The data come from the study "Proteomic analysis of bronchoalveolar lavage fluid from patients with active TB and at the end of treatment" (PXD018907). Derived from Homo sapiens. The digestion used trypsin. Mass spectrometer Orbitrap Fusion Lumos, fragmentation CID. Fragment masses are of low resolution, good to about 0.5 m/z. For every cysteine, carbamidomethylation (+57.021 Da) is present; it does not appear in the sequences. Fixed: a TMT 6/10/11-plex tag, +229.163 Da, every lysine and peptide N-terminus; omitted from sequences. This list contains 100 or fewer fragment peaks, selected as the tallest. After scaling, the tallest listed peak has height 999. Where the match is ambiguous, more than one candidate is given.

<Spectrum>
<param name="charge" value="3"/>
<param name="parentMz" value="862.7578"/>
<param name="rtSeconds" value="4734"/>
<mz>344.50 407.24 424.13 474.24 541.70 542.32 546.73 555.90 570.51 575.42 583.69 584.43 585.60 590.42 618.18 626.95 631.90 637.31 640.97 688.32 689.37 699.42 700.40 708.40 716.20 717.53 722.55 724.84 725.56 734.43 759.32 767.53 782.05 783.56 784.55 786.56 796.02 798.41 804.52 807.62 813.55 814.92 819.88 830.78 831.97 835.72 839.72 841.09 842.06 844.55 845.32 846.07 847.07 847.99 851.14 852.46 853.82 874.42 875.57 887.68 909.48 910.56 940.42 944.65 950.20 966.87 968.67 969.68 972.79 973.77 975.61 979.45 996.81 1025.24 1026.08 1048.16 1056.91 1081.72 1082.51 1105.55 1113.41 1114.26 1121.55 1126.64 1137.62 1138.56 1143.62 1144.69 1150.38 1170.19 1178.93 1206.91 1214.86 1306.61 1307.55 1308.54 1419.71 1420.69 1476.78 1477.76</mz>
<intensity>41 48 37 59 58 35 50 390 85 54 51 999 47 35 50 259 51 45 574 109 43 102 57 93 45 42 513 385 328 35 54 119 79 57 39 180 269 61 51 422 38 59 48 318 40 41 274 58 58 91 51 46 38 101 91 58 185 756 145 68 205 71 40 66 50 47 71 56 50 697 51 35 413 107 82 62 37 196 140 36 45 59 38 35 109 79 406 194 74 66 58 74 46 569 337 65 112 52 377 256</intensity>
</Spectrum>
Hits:
1. SAGNEADVHGIYFSGNTYLWR	99%
Monoisotopic mass: 2585.2502 Da; Precursor mass error: +0.5 ppm; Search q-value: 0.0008; Protein: Ceruloplasmin (CP, P00450); Residues: 648-668; Taxon: Homo sapiens; Measured neutral mass: 2585.252 Da
Annotated peaks: {"y3": 474.24, "b4-17": 542.32, "b9(2+)": 555.90, "b10(2+)": 584.43, "y4": 637.31, "b11(2+)": 640.97, "b5": 688.32, "b5 isotope": 689.37, "b12(2+)": 722.55, "b13(2+)": 796.02, "y13(2+)": 807.62, "b14(2+)": 839.72, "y14-18(2+)": 847.99, "y6": 852.46, "b7": 874.42, "b7 isotope": 875.57, "y7": 909.48, "y7 isotope": 910.56, "y16(2+)": 950.20, "b17(2+)": 975.61, "y9": 1143.62, "y9 isotope": 1144.69, "y10": 1306.61, "y10 isotope": 1307.55, "y11": 1419.71, "y11 isotope": 1420.69, "y12": 1476.78, "y12 isotope": 1477.76}